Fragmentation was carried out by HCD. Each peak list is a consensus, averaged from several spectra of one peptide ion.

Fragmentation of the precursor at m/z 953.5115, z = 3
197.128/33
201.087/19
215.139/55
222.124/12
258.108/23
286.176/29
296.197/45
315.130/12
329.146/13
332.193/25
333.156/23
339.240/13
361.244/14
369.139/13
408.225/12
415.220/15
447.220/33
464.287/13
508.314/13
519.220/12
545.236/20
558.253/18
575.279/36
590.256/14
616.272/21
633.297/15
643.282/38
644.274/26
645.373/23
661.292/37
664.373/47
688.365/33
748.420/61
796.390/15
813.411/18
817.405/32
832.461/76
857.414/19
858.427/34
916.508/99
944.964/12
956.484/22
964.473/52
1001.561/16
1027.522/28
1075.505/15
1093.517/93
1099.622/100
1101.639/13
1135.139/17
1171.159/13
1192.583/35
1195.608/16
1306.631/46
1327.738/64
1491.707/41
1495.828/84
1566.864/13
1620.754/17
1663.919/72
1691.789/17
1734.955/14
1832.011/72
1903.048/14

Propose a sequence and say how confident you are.
FGQGEAAPVVAPAPAPAPEVQTKHFTLK (prob. 0.99)

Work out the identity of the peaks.
361.244,y3
508.314,y4
645.373,y5
1101.639,y9
1327.738,y11
664.373,y11++
1495.828,y13
748.420,y13++
1566.864,y14
1663.919,y15
832.461,y15++
1734.955,y16
1832.011,y17
916.508,y17++
1903.048,y18
1001.561,y19++
1099.622,y21++
1135.139,y22++
333.156,b3
519.220,b5
590.256,b6
661.292,b7
857.414,b9
956.484,b10
1027.522,b11
1195.608,b13
643.282,b7-H2O
644.274,b7-NH3
633.297,a7
197.128,internal PV
201.087,internal EA
215.139,internal TL
258.108,internal GEA
296.197,internal PVV
315.130,internal QGE
329.146,internal GEAA
464.287,internal PVVAP

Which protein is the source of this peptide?
Outer membrane protein A (ompA, P0A910), residues 191 to 218.

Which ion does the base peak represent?
The ion at m/z 1099.622 is y21++, corresponding to the last 21 residues (PVVAPAPAPAPEVQTKHFTLK), charge 2+.